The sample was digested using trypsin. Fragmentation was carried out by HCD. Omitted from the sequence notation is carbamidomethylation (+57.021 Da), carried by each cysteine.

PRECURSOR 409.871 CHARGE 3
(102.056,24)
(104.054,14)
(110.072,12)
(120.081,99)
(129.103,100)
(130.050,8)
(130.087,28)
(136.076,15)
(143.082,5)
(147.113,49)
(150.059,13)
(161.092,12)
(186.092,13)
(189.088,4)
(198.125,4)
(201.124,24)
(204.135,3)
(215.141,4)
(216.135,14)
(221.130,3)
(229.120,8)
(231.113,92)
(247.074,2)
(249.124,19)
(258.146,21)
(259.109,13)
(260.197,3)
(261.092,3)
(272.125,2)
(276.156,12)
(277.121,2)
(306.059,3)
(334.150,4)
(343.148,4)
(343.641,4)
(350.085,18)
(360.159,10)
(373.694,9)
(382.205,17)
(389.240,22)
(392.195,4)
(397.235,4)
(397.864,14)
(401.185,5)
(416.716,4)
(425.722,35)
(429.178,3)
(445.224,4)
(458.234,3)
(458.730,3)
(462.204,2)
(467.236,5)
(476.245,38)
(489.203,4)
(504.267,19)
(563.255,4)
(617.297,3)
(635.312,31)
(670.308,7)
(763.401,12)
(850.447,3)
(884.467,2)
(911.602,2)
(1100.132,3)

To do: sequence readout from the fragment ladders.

Precursor (3+) at m/z 409.871: neutral mass 1226.591 Da.

The y series is read from the C-terminus and starts from water plus a proton (19.018):
y1 147.113: +128.095 = K
y2 276.156: +129.043 = E
y3 389.240: +113.084 = L/I
y4 504.267: +115.027 = D
y5 635.312: +131.045 = M
y6 763.401: +128.089 = K
Going from the last y ion to the whole peptide (MH+): 464.20 = a gap that this step does not resolve

Putting the steps together: {464.20}KMDLEK. This is not a full sequence. L = Leu or Ile.

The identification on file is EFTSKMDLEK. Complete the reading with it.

464.20 = EFTS (calculated 464.191)
Calculated mass 1226.585 Da; observed 1226.591 Da.

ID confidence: 99%
Ions assigned: 147.113 -> y1, 276.156 -> y2, 389.240 -> y3, 504.267 -> y4, 635.312 -> y5, 763.401 -> y6, 382.205 -> y6 2+, 425.722 -> y7 2+, 476.245 -> y8 2+, 277.121 -> b2, 129.103 -> y1-H2O, 130.087 -> y1-NH3, 258.146 -> y2-H2O, 617.297 -> y5-H2O, 373.694 -> y6-NH3 2+, 416.716 -> y7-H2O 2+, 467.236 -> y8-H2O 2+, 259.109 -> b2-H2O, 360.159 -> b3-H2O, 102.056 -> a1, 249.124 -> a2, 161.092 -> int(TS-CO), 189.088 -> int(TS), 198.125 -> int(SK-H2O), 201.124 -> int(DL-CO), 216.135 -> int(SK), 229.120 -> int(DL), 247.074 -> int(MD), 462.204 -> int(SKMD), 489.203 -> int(MDLE), 104.054 -> M immonium, 120.081 -> F immonium